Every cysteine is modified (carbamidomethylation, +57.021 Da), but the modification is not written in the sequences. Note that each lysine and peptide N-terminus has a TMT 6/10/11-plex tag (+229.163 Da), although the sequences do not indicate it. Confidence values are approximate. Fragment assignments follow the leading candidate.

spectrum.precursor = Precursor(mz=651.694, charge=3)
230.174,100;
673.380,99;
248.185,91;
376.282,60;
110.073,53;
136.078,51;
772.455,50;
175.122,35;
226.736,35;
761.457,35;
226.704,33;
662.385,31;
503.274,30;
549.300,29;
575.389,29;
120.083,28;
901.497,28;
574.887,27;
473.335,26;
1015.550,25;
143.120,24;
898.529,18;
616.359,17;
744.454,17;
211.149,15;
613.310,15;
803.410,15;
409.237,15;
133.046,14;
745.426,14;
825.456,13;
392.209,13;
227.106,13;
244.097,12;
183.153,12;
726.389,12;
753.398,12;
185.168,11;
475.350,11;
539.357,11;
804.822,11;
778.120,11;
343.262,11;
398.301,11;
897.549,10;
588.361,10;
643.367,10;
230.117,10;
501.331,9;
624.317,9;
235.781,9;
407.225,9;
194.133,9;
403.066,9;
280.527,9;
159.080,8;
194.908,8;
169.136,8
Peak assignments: 175.122: y1 +R | 409.237: y3 +PH | 613.310: y5 +GM[+15.9949] | 726.389: y6 +I | 825.456: y7 +V | 503.274: b3 +SAD | 616.359: b4 +L | 673.380: b5 +G | 772.455: b6 +V | 901.497: b7 +E | 1015.550: b8 +N | 392.209: y3-17 | 549.300: y5-64 | 662.385: y6-64 | 761.457: y7-64 | 588.361: a4 | 744.454: a6 | 110.073: imm H | 230.174: cleaved tag
Peptide call: SADLGVENIVIGM[+15.9949]PHR (99%)
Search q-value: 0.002
Neutral mass: 1952.060 Da
Residues the ladder does not order: S1-D3, G12-M13, P14-H15

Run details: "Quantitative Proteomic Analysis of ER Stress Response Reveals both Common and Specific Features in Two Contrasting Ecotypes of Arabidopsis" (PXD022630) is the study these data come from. Sample from Arabidopsis thaliana. Sample conditions: material: whole seedlings. The enzyme used for digestion was trypsin. Setup: Q Exactive, HCD.